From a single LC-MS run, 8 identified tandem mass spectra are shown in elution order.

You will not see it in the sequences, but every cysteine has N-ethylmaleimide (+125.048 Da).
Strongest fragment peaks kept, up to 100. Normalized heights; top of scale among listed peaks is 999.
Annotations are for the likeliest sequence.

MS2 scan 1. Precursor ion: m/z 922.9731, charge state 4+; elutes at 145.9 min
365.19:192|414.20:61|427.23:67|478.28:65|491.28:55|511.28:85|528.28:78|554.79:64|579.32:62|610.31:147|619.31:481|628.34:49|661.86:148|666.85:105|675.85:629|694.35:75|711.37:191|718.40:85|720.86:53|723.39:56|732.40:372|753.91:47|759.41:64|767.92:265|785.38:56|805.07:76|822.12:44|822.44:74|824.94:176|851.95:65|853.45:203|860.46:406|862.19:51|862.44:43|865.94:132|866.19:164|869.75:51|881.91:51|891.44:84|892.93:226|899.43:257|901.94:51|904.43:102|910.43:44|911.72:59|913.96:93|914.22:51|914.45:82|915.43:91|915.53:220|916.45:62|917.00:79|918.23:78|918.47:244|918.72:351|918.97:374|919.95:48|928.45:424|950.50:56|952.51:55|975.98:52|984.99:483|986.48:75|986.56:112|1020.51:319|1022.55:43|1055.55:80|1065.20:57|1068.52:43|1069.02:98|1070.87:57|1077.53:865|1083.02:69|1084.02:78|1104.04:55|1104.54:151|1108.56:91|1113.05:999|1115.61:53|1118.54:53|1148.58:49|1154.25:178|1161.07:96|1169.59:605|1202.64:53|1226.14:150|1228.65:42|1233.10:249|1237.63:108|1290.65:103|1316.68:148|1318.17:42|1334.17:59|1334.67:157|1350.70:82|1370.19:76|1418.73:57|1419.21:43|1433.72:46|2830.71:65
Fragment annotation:
y5: 491.28
y6 +H: 628.34
y8 +PQ: 853.45
y8²⁺: 427.23
y10 +TT: 1055.55
y10²⁺: 528.28
y13²⁺ +RND: 720.86
y14²⁺ +E: 785.38
y16²⁺ +SQ: 892.93
y17²⁺ +A: 928.45
y18²⁺ +L: 984.99
y19²⁺ +A: 1020.51
y20²⁺ +N: 1077.53
y21²⁺ +A: 1113.05
y22²⁺ +L: 1169.59
y23²⁺ +I: 1226.14
y24²⁺ +E: 1290.65
y25²⁺ +S: 1334.17
y27²⁺ +QA: 1433.72
y30³⁺ +TDK: 1070.87
y32³⁺ +HL: 1154.25
y32⁴⁺: 865.94
b3 +VQH: 365.19
b4 +L: 478.28
b5 +T: 579.32
b6 +D: 694.35
b7 +K: 822.44
b8 +Q: 950.50
b9²⁺ +A: 511.28
b10 +S: 1108.56
b10²⁺: 554.79
b11 +E: 1237.63
b11²⁺: 619.31
b12 +I: 1350.70
b12²⁺: 675.85
b13²⁺ +L: 732.40
b14²⁺ +A: 767.92
b15²⁺ +N: 824.94
b16²⁺ +A: 860.46
b17²⁺ +L: 917.00
b18²⁺ +A: 952.51
b22²⁺: 1202.64
y18-H2O²⁺: 975.98
y20-H2O²⁺: 1068.52
y20-NH3²⁺: 1069.02
y21-H2O²⁺: 1104.04
y21-NH3²⁺: 1104.54
y22-NH3²⁺: 1161.07
b11-H2O²⁺: 610.31
b12-H2O²⁺: 666.85
b13-H2O²⁺: 723.39
b14-NH3²⁺: 759.41
b16-NH3²⁺: 851.95
p-H2O⁴⁺: 918.23
p-NH3⁴⁺: 918.47
y32⁴⁺ iso1: 866.19
p-NH3⁴⁺ iso1: 918.72
p-NH3⁴⁺ iso2: 918.97
y25²⁺ iso1: 1334.67
Putative peptide: VQHLTDKQASEILANALASQERNDTTPQHSLSGK as its M+1 isotope (prob. 99%)
Calculated monoisotopic mass: 3686.8612 Da; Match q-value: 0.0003

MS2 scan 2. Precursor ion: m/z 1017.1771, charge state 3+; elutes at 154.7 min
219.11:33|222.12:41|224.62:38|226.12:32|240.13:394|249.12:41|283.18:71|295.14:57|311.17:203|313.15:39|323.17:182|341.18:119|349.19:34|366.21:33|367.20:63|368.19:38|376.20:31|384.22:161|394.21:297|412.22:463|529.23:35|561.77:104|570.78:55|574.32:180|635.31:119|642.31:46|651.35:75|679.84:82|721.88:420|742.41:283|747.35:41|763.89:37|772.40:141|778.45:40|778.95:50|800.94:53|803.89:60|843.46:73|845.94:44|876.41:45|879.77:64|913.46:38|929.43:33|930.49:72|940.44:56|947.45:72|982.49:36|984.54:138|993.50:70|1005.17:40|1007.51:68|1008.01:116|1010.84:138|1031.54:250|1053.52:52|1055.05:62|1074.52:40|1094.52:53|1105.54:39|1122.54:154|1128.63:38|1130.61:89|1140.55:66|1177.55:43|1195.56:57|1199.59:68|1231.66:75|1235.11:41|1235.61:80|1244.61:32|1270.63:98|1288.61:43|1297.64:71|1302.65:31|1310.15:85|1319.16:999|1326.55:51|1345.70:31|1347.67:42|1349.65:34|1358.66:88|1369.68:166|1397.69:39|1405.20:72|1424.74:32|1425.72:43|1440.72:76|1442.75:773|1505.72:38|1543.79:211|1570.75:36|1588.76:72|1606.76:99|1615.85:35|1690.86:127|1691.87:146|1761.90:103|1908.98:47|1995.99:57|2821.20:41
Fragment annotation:
y5: 574.32
y7 +PA: 742.41
y8 +T: 843.46
y9 +S: 930.49
y10 +T: 1031.54
y11 +V: 1130.61
y12 +T: 1231.66
y13 +N: 1345.70
y14 +P: 1442.75
y14²⁺: 721.88
y15 +T: 1543.79
y15²⁺: 772.40
y16 +F: 1690.86
y16²⁺: 845.94
y17 +A: 1761.90
y18 +F: 1908.98
y19 +S: 1995.99
y20²⁺ +I: 1055.05
y23²⁺ +SSD: 1199.59
y24²⁺ +A: 1235.11
y25²⁺ +A: 1270.63
y26²⁺ +P: 1319.16
y27²⁺ +T: 1369.68
y28²⁺ +A: 1405.20
y29²⁺ +A: 1440.72
b3 +APA: 240.13
b4 +A: 311.17
b5 +T: 412.22
b8 +PAA: 651.35
b11 +SSD: 940.44
b12 +I: 1053.52
b13 +S: 1140.55
b15 +FA: 1358.66
b16 +F: 1505.72
b17 +T: 1606.76
y9-NH3: 913.46
y14-H2O: 1424.74
y14-NH3: 1425.72
y15-NH3²⁺: 763.89
y26-H2O²⁺: 1310.15
b3-H2O: 222.12
b5-H2O: 394.21
b13-H2O: 1122.54
b17-H2O: 1588.76
a4: 283.18
a5: 384.22
p-H2O³⁺: 1010.84
int(FA): 219.11
int(FT): 249.12
int(TPN-H2O): 295.14
int(TPN): 313.15
int(PAAT): 341.18
int(TPAP): 367.20
int(PAASSD): 529.23
y24²⁺ iso1: 1235.61
y16 iso1: 1691.87
Putative peptide: APAATPAASSDISFAFTPNTVTSTPAPSKDK as its M+1 isotope (prob. 98%)
Calculated monoisotopic mass: 3047.5088 Da; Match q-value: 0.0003; Source protein: Nuclear pore complex protein Nup214 (Nup214, Q9W1X4); Residues: 434-464; Organism: Drosophila melanogaster

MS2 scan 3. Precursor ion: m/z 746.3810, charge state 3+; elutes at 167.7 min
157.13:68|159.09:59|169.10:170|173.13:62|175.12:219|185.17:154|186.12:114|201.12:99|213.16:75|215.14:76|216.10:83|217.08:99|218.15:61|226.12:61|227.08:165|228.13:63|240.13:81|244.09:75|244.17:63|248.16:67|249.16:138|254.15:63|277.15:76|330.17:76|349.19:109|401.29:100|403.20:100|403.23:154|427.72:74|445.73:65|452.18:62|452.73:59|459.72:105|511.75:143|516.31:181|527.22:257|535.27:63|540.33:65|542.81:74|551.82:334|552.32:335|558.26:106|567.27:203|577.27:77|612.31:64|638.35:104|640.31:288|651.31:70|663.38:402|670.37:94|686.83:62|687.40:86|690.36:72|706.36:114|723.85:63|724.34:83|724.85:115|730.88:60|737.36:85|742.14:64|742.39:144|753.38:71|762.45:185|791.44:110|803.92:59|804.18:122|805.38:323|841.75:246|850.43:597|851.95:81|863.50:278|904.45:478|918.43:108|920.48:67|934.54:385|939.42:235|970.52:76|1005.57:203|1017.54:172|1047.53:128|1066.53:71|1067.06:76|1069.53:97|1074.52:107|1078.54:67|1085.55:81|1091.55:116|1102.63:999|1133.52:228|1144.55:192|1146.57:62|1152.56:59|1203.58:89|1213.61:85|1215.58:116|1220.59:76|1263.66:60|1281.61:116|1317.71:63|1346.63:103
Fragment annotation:
y1 +R: 175.12
y3 +LL: 401.29
y4 +D: 516.31
y5 +F: 663.38
y6 +V: 762.45
y7 +T: 863.50
y8 +A: 934.54
y9 +A: 1005.57
y10 +P: 1102.63
y10²⁺: 551.82
y12 +SQ: 1317.71
y15²⁺ +M(ox)AA: 803.92
b8: 918.43
b8²⁺: 459.72
b10 +SQ: 1133.52
b10²⁺: 567.27
b12²⁺ +PA: 651.31
b13²⁺ +A: 686.83
y10-H2O²⁺: 542.81
b10-CH4SO: 1069.53
b10-H2O²⁺: 558.26
int(PAA): 240.13
y10²⁺ iso1: 552.32
Putative peptide: KKQDEM(ox)AASQPAATVFDLLR as its M+2 isotope (prob. 90%)
Calculated monoisotopic mass: 2234.1365 Da; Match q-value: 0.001; Source protein: Organic cation transporter protein (Orct, Q9VCA2); Residues: 311-330; Organism: Drosophila melanogaster

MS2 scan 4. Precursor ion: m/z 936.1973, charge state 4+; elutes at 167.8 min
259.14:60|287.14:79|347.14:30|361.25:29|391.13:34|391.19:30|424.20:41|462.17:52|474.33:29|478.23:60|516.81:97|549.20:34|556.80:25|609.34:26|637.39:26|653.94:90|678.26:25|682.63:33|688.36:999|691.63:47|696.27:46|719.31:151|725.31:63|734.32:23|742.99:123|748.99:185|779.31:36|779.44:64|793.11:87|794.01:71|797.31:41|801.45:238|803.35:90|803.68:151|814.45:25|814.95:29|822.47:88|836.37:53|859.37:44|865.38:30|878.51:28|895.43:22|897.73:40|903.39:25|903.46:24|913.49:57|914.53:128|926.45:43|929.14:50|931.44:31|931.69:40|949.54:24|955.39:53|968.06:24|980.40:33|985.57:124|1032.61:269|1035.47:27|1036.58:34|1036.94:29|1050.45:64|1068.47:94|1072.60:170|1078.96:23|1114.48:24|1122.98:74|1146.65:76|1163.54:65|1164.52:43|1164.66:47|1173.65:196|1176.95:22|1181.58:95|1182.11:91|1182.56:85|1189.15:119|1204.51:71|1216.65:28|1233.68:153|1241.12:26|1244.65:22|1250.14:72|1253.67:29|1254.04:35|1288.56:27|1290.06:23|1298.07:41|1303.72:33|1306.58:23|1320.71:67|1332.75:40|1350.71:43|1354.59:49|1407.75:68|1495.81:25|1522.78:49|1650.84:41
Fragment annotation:
y3 +LTK: 361.25
y4 +L: 474.33
y5 +Y: 637.39
y7 +NA: 822.47
y9 +PI: 1032.61
y9²⁺: 516.81
y10 +N: 1146.65
y11 +S: 1233.68
y12 +V: 1332.75
y13 +Y: 1495.81
b6: 797.31
b16²⁺: 980.40
b16³⁺: 653.94
b17²⁺ +I: 1036.94
b17³⁺: 691.63
b18³⁺ +T: 725.31
b19²⁺ +A: 1122.98
b19³⁺: 748.99
b20²⁺ +Y: 1204.51
b20³⁺: 803.35
b21²⁺ +V: 1254.04
b21³⁺: 836.37
b22³⁺ +S: 865.38
b23²⁺ +N: 1354.59
b23³⁺: 903.39
y11-NH3: 1216.65
b6-H2O: 779.31
b18-NH3²⁺: 1078.96
b19-NH3²⁺: 1114.48
b22-H2O²⁺: 1288.56
p-NH3⁴⁺: 931.44
b20³⁺ iso1: 803.68
p-NH3⁴⁺ iso1: 931.69
Putative peptide: NKM(ox)DEYQREHSDASHDITAYVSNPINAYLLTK as its M+2 isotope (prob. 90%)
Calculated monoisotopic mass: 3738.7584 Da; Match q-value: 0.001; Source protein: procollagen-proline 4-dioxygenase (PH4alphaEFB, Q9VA69); Residues: 62-93; Organism: Drosophila melanogaster

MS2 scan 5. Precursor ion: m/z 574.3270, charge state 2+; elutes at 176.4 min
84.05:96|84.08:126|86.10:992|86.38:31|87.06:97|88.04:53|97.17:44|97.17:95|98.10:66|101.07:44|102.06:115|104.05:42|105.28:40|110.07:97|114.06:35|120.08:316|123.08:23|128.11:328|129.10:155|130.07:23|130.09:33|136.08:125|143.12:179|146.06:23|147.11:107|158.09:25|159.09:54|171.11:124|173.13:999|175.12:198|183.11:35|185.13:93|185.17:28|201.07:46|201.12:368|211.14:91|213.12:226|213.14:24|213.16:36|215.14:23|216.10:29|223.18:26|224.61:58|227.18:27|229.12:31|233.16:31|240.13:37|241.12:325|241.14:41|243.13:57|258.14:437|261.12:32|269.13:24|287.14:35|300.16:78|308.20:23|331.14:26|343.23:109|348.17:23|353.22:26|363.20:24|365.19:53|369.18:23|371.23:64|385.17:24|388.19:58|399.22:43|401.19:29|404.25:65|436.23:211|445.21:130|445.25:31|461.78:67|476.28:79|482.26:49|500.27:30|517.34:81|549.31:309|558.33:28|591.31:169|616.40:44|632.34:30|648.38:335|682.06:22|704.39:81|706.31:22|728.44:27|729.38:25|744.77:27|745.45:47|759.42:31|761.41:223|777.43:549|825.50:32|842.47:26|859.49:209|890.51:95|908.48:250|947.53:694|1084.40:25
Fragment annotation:
y1 +R: 175.12
y2 +W(kyn): 365.19
y3 +A: 436.23
y4 +I: 549.31
y5 +V: 648.38
y6 +E: 777.43
y7 +L: 890.51
y8 +G: 947.53
b2 +SL: 201.12
b3 +G: 258.14
b4 +L: 371.23
b5 +E: 500.27
y1-NH3: 158.09
y2-NH3: 348.17
y6-H2O: 759.42
b2-H2O: 183.11
b3-H2O: 240.13
b4-H2O: 353.22
b5-H2O: 482.26
a2: 173.13
a4: 343.23
int(LG-CO): 143.12
int(LG): 171.11
int(IA): 185.13
int(VI-CO): 185.17
int(VI): 213.16
int(LE-CO): 215.14
int(EV): 229.12
int(LE): 243.13
int(GLE): 300.16
int(GLEV): 399.22
E-H2O immonium: 84.05
L/I immonium: 86.10
E immonium: 102.06
W immonium: 159.09
Putative peptide: SLGLEVIAW(kyn)R (prob. 90%)
Calculated monoisotopic mass: 1146.6397 Da; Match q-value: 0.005; Source protein: Glutamate synthase [NADH] (Glts, M9NFH8); Residues: 184-193; Organism: Drosophila melanogaster

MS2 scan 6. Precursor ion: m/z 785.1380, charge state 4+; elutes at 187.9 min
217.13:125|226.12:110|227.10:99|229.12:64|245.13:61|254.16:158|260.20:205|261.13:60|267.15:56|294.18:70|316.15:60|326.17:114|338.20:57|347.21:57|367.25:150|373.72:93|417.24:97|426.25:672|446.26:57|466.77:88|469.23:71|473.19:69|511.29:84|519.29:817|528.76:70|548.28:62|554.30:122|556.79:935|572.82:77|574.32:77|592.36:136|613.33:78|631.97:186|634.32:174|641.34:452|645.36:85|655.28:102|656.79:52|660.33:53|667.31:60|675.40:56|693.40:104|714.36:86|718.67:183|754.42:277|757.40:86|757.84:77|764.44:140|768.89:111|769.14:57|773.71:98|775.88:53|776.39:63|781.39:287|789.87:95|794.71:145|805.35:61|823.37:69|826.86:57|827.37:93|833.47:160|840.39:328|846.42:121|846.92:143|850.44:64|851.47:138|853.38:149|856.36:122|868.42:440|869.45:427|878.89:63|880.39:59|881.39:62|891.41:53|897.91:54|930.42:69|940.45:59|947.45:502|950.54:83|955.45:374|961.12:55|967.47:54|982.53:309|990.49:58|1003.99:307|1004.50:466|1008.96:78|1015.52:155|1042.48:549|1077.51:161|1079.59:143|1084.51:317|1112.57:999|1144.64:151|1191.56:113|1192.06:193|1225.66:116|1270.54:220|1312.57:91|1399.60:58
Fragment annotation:
y4: 426.25
y5 +Q: 554.30
y6 +S: 641.34
y7 +L: 754.42
y8 +D: 869.45
y9 +L: 982.53
b3 +VSE: 316.15
b14²⁺: 789.87
b15²⁺ +I: 846.42
b17³⁺ +SD: 631.97
b18²⁺ +L: 1003.99
b19²⁺ +M(ox): 1077.51
b19³⁺: 718.67
b21²⁺ +LD: 1191.56
b21³⁺: 794.71
y2-H2O: 254.16
b15²⁺ iso1: 846.92
b18²⁺ iso1: 1004.50
b21²⁺ iso1: 1192.06
Putative peptide: VSEAFHYLSHAQHAISDLM(ox)LDLSQPGPR as its M+2 isotope (prob. 90%)
Calculated monoisotopic mass: 3134.5244 Da; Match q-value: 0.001

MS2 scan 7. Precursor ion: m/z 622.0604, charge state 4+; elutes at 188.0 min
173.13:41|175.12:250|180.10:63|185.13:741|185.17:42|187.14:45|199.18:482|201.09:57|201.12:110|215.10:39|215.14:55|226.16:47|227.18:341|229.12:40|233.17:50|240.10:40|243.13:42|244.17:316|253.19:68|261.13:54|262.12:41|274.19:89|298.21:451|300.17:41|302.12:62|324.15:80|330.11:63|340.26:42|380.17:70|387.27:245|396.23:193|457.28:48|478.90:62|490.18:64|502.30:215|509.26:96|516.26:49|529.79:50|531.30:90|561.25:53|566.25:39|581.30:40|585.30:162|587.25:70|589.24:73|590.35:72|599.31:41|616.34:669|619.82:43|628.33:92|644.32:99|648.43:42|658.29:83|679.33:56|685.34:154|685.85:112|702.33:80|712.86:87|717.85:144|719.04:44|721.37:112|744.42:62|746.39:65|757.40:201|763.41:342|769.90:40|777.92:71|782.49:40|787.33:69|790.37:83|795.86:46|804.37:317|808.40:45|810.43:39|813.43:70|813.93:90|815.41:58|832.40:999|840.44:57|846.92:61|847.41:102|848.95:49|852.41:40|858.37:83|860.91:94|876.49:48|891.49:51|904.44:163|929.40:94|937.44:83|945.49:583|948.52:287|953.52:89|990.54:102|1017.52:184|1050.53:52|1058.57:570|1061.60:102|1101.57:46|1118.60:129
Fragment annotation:
y1 +R: 175.12
y2 +V: 274.19
y3 +L: 387.27
y4 +D: 502.30
y5 +N: 616.34
y6 +F: 763.41
y7 +L: 876.49
y8 +N: 990.54
y9 +Q: 1118.60
y10²⁺ +H: 628.33
y11²⁺ +W: 721.37
y12²⁺ +L: 777.92
y13²⁺ +A: 813.43
y14²⁺ +A: 848.95
b2 +TC: 330.11
b4 +KE: 587.25
b5 +A: 658.29
b6 +E: 787.33
b7 +A: 858.37
b8 +A: 929.40
b13²⁺: 804.37
b14²⁺ +L: 860.91
y5-NH3: 599.31
y6-NH3: 746.39
y9-NH3: 1101.57
y10-NH3²⁺: 619.82
y11-NH3²⁺: 712.86
y14-NH3²⁺: 840.44
b13-NH3²⁺: 795.86
a2: 302.12
int(HQN): 380.17
int(WHQN): 566.25
y13²⁺ iso1: 813.93
Putative peptide: TCKEAEAALWHQNLFNDLVR as its M+2 isotope (prob. 99%)
Calculated monoisotopic mass: 2482.2063 Da; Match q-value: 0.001; Source protein: Pyruvate kinase (Pyk, O62619); Residues: 384-403; Organism: Drosophila melanogaster

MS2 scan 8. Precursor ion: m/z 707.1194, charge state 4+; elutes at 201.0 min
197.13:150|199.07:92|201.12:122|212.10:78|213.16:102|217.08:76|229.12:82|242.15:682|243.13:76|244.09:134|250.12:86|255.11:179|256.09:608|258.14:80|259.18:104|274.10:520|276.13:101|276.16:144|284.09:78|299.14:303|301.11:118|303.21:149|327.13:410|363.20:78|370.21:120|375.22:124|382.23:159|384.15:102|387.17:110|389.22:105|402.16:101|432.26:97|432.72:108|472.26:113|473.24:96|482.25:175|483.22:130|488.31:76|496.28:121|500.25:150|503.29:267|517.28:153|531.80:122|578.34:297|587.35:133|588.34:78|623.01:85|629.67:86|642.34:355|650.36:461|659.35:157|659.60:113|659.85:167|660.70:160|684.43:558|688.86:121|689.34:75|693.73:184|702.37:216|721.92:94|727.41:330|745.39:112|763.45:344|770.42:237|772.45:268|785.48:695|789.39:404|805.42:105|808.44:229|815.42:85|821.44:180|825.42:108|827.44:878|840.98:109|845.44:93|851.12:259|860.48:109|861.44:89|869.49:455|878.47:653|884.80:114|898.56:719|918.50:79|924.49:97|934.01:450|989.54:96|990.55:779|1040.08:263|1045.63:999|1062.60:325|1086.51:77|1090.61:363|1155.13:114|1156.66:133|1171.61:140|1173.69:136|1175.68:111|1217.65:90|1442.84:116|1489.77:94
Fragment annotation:
y2 +RK: 303.21
y3 +E: 432.26
y4 +A: 503.29
y5 +F: 650.36
y6 +L: 763.45
y6²⁺: 382.23
y7 +D: 878.47
y8²⁺ +L: 496.28
y9 +A: 1062.60
y9²⁺: 531.80
y10 +L: 1175.68
y10²⁺: 588.34
y13 +GPI: 1442.84
y13²⁺: 721.92
y14²⁺ +T: 772.45
y15²⁺ +H: 840.98
y16²⁺ +G: 869.49
y17²⁺ +E: 934.01
y17³⁺: 623.01
y18²⁺ +L: 990.55
y18³⁺: 660.70
y19²⁺ +V: 1040.08
y19³⁺: 693.73
y20²⁺ +T: 1090.61
y20³⁺: 727.41
y21²⁺ +E: 1155.13
y21³⁺: 770.42
y22³⁺ +N: 808.44
y23³⁺ +G: 827.44
y24³⁺ +A: 851.12
y25³⁺ +T: 884.80
b3 +GDT: 274.10
b5 +AG: 402.16
y7-NH3: 861.44
b3-H2O: 256.09
b4-H2O: 327.13
b5-H2O: 384.15
p-H2O⁴⁺: 702.37
int(DT-H2O): 199.07
int(TV): 201.12
int(VL): 213.16
int(DT): 217.08
int(LD): 229.12
int(LE): 243.13
int(NE): 244.09
int(GNE): 301.11
Putative peptide: GDTAGNETVLEGHTGPILALDLFAERK as its M+1 isotope (prob. 99%)
Calculated monoisotopic mass: 2823.4403 Da; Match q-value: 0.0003; Source protein: Chromosome transmission fidelity 4 (Ctf4, Q494K2); Residues: 121-147; Organism: Drosophila melanogaster

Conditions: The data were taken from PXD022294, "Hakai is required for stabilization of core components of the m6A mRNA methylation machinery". Derived from Drosophila melanogaster. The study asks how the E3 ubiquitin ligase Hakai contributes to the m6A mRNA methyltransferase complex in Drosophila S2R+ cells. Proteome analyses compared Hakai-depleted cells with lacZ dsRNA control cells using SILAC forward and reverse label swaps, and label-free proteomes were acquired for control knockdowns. The sample: strain: S2R+; material: cells; genotype: control knockdown (lacZ dsRNA). Digestion enzyme: trypsin. Mass spectrometer: Q Exactive Plus. Fragmentation method: HCD.